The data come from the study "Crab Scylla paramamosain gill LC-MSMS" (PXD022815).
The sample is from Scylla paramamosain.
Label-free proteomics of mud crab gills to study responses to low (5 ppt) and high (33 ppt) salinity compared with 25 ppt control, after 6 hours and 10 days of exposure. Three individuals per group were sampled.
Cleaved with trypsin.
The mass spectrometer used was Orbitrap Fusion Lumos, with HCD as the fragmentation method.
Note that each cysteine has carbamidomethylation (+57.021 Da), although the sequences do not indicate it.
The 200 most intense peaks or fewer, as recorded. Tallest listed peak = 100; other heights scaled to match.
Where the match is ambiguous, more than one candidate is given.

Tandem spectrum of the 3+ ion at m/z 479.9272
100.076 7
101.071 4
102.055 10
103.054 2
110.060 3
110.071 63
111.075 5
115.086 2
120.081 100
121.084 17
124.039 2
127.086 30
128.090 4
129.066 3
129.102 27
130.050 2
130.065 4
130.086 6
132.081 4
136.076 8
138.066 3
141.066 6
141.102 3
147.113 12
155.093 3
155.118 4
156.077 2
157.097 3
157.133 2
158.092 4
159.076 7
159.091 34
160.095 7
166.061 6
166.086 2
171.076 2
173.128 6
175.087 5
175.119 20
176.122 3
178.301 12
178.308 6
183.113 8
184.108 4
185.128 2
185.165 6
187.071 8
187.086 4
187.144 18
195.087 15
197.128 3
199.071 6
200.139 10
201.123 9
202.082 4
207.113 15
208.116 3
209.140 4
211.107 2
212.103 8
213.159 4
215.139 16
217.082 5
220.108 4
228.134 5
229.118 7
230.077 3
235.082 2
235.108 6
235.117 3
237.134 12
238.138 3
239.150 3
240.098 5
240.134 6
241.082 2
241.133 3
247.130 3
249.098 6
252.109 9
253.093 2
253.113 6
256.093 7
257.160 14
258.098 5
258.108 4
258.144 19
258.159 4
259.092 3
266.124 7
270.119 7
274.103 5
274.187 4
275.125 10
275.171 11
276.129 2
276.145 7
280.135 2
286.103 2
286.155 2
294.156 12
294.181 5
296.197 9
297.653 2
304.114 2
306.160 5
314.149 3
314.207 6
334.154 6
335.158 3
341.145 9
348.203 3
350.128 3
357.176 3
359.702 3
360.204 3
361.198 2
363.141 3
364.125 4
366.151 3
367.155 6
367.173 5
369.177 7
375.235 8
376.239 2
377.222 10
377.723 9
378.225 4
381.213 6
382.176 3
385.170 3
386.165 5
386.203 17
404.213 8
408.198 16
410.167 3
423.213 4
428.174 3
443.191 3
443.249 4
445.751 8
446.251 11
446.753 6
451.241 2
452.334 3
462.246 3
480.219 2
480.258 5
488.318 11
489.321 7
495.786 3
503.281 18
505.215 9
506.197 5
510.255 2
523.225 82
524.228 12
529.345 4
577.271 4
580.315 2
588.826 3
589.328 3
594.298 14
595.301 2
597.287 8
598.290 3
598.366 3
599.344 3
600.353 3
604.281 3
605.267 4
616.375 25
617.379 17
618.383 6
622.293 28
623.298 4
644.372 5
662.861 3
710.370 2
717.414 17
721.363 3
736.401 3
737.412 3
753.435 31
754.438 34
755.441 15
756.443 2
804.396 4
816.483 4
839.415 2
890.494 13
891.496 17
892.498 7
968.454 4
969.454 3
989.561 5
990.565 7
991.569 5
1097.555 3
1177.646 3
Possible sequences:
1. HGVNDVVTLVEQK, almost certain, 99%
Modified residues: none
Formula: C62H104N18O21
Explained intensity: 31%
Backbone bonds with an ion: 10 of 12
Protein match: 60S ribosomal protein L7a (O3P69_005995, A0AAW0U953)
Position in protein: 144-156
Observed mass: 1436.760 Da
Residues the ladder does not order: H1-G2, T8-L9
Annotated peaks: imm. Q (101.07), imm. E (102.06), imm. H (110.07), imm. H isotope (111.08), y1-H2O+ (129.10), y1-NH3+ (130.09), y1+ (147.11), b2+ (195.09), y2-H2O+ (257.16), y2-NH3+ (258.14), y2+ (275.17), b3-H2O+ (276.15), b3+ (294.16), internal VTL-H2O (296.20), internal VTL (314.21), internal VEQ (357.18), internal GVND (386.17), y3-H2O+ (386.20), y3+ (404.21), b4+ (408.20), internal TLVE (443.25), y4+ (503.28), b5-H2O+ (505.22), b5-NH3+ (506.20), b5+ (523.23), b5+ isotope (524.23), a6+ (594.30), a6+ isotope (595.30), y5-NH3+ (599.34), b6-H2O+ (604.28), b6-NH3+ (605.27), b6+ (622.29), b6+ isotope (623.30), y6+ (717.41), b7+ (721.36), b8-H2O+ (804.40), y7+ (816.48)